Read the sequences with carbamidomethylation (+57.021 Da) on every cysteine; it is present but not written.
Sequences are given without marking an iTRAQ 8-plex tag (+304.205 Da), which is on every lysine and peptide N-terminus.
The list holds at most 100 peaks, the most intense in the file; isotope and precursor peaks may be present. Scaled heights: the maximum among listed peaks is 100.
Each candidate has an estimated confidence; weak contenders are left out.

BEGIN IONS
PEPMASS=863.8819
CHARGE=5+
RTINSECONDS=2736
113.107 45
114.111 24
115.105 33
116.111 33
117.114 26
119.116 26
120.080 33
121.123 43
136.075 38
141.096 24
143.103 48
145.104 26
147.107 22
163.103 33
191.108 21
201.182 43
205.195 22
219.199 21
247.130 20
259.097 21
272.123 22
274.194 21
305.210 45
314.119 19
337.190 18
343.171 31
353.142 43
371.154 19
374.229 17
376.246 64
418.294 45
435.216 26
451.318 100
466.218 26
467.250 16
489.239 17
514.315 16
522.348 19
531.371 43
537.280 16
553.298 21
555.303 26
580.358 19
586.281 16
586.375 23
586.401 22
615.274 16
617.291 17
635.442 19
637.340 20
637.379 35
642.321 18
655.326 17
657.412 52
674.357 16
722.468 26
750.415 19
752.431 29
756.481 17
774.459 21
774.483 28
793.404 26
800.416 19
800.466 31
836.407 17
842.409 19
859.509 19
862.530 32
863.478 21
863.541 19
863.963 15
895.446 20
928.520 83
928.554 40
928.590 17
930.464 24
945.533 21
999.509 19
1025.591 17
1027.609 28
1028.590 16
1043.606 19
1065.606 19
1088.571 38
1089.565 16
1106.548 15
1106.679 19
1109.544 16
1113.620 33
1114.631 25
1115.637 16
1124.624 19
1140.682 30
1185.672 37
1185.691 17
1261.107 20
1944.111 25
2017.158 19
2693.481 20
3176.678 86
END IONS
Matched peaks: 451.318 = y1 +K, 522.348 = y2 +A, 635.442 = y3 +L, 722.468 = y4 +S, 859.509 = y5 +H, 2017.158 = y13, 376.246 = b1 +A, 586.375 = b3 +PI, 657.412 = b4 +A, 756.481 = b5 +V, 928.554 = b7 +GD, 1027.609 = b8 +V, 1140.682 = b9 +I, 305.210 = whole tag, 113.107 = tag reporter, 114.111 = tag reporter, 115.105 = tag reporter, 116.111 = tag reporter, 117.114 = tag reporter, 119.116 = tag reporter, 121.123 = tag reporter
Candidate: APIAVGDVIPDGTLAFLDNDNKPQSVSIHSLAK (0.90)
Modified residues: only the fixed ones
Calculated monoisotopic mass: 4314.3992 Da
Mass error: -6.0 ppm
Share of listed intensity explained: 27%
Cleavages seen: 13 of 32
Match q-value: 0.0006
Observed mass: 4314.373 Da

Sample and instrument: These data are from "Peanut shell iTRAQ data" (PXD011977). The biological source of the sample is Arachis hypogaea. The sample: run type: fraction series; material: shell; extract: high-pH reversed-phase peptide fraction; itraq channels: mixed treatment conditions. The digest was prepared with trypsin. Data were collected on TripleTOF 5600.